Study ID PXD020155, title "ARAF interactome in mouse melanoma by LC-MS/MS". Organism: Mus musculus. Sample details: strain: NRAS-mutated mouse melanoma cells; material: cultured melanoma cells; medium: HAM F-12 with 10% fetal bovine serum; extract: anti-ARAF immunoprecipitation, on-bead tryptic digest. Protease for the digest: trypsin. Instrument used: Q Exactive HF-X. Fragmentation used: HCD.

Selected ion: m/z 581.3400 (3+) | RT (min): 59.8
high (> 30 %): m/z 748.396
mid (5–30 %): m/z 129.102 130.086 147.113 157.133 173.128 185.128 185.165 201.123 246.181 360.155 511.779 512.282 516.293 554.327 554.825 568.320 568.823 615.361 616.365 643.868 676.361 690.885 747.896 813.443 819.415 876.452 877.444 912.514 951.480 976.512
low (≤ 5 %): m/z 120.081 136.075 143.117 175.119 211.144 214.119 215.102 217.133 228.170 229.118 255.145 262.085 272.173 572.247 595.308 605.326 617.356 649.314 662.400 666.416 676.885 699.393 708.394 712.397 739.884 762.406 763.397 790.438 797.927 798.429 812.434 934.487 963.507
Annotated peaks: 147.11 y1+; 676.36 y6+; 963.51 y9+; 643.87 y12++; 215.10 b2+; 666.42 b6+; 129.10 y1-H2O+; 130.09 y1-NH3+
Possible peptides:
1. VDLKPLLSSLSANKEK | 90%
PTMs: none
Elemental formula: C77H136N20O25
Calculated monoisotopic mass: 1740.9985 Da
Precursor error: -0.2 ppm
Share of listed intensity explained: 14%
Cleavages seen: 6 of 15
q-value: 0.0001
Source protein: Eukaryotic translation initiation factor 4E transporter (Eif4enif1, Q9EST3)
Organism: Mus musculus